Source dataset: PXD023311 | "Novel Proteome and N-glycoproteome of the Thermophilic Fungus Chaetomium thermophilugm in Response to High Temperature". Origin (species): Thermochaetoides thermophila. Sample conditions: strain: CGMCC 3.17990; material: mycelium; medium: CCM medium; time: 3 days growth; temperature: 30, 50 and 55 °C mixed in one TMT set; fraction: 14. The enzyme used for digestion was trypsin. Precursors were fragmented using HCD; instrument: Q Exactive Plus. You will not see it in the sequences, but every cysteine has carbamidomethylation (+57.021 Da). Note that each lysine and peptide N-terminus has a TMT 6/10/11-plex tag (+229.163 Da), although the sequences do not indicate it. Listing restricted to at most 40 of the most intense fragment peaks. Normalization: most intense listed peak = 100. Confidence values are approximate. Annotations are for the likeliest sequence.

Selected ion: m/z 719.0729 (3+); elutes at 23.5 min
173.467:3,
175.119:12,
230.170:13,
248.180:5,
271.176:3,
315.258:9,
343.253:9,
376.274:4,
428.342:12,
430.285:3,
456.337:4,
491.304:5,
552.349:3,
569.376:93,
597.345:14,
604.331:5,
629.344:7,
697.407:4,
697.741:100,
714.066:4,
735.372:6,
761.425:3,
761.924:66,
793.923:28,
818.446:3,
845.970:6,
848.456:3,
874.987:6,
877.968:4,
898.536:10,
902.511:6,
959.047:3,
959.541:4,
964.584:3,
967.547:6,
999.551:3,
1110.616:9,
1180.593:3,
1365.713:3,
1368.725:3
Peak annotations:
697.741	p-CH4SO+++
569.376	y5
793.923	b12++
230.170	cleaved tag
428.342	a2
175.119	y1
898.536	y8
1110.616	y10
315.258	a1
343.253	b1
629.344	b9++
456.337	b2
877.968	b14++
552.349	y5-NH3
271.176	y2-NH3
Top hit: IIM(ox)ATNRPDTLDPALLR
Confidence in the match: strong
Theoretical neutral mass: 2154.2034 Da
Mass error: -3.0 ppm
Bond coverage: 7 of 16
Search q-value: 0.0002
Protein's organism: Chaetomium thermophilum
Order taken from the database: M3-R7, P8-D9, T10-D12, P13-A14